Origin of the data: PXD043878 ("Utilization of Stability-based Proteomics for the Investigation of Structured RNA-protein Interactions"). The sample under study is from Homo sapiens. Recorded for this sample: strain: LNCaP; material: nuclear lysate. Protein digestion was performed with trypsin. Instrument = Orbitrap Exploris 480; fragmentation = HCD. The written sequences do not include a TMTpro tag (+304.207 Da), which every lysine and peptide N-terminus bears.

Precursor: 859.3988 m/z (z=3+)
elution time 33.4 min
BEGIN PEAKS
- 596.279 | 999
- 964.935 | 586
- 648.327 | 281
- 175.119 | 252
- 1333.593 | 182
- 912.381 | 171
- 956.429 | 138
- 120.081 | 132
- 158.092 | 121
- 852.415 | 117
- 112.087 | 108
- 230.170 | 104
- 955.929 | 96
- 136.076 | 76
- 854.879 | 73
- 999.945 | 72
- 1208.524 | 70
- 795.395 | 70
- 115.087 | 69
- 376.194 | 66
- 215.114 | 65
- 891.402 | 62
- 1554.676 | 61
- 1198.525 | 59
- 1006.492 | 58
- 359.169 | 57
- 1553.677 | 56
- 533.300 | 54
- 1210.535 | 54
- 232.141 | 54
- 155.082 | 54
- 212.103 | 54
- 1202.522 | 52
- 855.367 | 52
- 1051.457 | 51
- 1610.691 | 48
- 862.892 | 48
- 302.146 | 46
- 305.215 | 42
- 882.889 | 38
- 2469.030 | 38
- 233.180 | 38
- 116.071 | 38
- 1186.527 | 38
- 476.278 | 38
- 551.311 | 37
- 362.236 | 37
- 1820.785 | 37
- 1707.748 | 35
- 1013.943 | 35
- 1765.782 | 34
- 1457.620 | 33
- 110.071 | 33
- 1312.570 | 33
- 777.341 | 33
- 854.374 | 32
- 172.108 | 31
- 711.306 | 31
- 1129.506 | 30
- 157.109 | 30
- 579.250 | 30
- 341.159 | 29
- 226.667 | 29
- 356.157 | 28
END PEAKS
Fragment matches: y_1+ = 175.119; y_2+ = 232.141; y_4+ = 376.194; y_6+ = 596.279; y_7+ = 711.306; y_7++ = 356.157; y_9+ = 855.367; y_10+ = 912.381; y_18++ = 862.892; y_19++ = 891.402; y_20++ = 964.935; b_1+ = 362.236; b_3+ = 476.278; b_4+ = 533.300; b_5+ = 648.327; b_6+ = 795.395; b_7+ = 852.415; b_9+ = 1006.492; b_22++ = 1129.506; y_1-H2O+ = 157.109; y_1-NH3+ = 158.092; y_2-NH3+ = 215.114; y_3-NH3+ = 302.146; y_4-NH3+ = 359.169; y_6-NH3+ = 579.250; y_11-NH3+ = 1051.457; y_12-NH3+ = 1198.525; y_13-NH3+ = 1312.570; y_16-NH3+ = 1553.677; y_16-NH3++ = 777.341; y_17-NH3+ = 1610.691; y_18-NH3+ = 1707.748; y_18-NH3++ = 854.374; y_19-NH3++ = 882.889; y_20-H2O++ = 955.929; y_20-NH3++ = 956.429; y_21-NH3++ = 1013.943; internal GP = 155.082; internal GPG = 212.103; imm(R-NH3) = 112.087; imm(F) = 120.081; imm(Y) = 136.076; whole tag = 305.215; y_16-NH3+ M+1 = 1554.676
Best match: GGGGN(+0.98)FGPGPGSNFRGGSDGYGSGR
Match confidence: firm
Other possibilities: none
PTMs: deamidation on N5; Calculated mass: 2575.1761 Da; Error: -0.6 ppm; Explained intensity: 81%; Bonds covered: 15 of 24; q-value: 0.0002; Organism: Homo sapiens; Residues whose order the peaks leave open: P8-G9, P10-R15, G17-S18, G20-Y21